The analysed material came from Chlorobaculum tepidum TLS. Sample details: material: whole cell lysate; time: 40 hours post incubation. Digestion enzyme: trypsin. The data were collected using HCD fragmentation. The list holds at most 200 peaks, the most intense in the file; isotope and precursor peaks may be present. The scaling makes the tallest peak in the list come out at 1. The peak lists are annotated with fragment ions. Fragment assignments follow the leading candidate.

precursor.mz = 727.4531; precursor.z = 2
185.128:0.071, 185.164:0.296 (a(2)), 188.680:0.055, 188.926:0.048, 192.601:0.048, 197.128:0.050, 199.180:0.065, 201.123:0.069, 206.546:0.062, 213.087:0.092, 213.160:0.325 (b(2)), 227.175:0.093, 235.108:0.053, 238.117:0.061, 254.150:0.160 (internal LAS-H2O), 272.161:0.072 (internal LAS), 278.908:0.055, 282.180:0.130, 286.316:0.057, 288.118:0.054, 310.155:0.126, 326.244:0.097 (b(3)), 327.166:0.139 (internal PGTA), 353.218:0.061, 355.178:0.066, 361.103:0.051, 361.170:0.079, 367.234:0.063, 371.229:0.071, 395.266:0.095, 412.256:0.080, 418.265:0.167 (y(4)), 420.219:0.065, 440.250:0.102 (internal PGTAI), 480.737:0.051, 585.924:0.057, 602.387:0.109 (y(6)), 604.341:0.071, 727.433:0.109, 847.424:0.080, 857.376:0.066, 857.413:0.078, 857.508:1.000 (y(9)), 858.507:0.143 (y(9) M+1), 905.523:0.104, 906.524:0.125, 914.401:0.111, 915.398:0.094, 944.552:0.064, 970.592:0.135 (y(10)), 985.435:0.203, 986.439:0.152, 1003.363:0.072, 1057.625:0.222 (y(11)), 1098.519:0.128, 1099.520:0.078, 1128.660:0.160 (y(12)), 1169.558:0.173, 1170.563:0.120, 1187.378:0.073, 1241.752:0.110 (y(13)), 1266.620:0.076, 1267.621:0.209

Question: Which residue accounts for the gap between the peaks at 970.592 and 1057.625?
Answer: The match is serine (S): gap 87.033, residue mass 87.032.

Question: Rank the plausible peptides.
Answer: VLLASLPGTAITGIK (near certain, 99%)

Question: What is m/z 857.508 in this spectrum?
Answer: The ion y(9) accounts for m/z 857.508: the last 9 residues (PGTAITGIK), charge 1+.